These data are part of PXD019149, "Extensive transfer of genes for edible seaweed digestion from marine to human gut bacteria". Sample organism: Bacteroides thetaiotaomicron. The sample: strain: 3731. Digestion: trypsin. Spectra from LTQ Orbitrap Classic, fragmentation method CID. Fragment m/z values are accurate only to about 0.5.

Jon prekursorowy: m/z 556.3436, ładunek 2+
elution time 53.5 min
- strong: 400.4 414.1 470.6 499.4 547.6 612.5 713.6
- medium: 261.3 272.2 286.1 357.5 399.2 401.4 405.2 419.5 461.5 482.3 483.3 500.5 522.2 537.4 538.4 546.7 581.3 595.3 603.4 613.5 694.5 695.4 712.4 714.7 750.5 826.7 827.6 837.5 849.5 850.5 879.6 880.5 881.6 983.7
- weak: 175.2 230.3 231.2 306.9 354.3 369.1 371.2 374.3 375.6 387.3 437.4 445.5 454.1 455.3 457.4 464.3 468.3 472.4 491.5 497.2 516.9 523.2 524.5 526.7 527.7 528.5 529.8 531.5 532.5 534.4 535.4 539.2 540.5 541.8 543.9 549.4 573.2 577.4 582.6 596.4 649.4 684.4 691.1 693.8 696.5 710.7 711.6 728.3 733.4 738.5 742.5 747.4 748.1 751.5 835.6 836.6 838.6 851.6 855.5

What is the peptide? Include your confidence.
GDILTLVKPR
Assignment confidence: 99%
Also possible: none

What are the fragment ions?
y8(2+)	470.6
y6	713.6
y4	499.4
precursor-18(2+)	547.6
y3	400.4
y5	612.5
y7(2+)	414.1
y2	272.2
y6 isotope	714.7
y6(2+)	357.5
y8-18(2+)	461.5
y7	826.7
b7-18	694.5
b5-18	482.3
b6-18	595.3
b7	712.4
b3	286.1
y7 isotope	827.6
b7-18 isotope	695.4
y3 isotope	401.4
b5-18 isotope	483.3
y1	175.2
b6-18 isotope	596.4

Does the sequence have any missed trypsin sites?
None.

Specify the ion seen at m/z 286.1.
The ion b3 gives the peak at m/z 286.1; it corresponds to the first 3 residues (GDI), charge 1+.

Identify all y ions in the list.
y1, y2, y3, y4, y5, y6, y7 and y8.

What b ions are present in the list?
b3 and b7.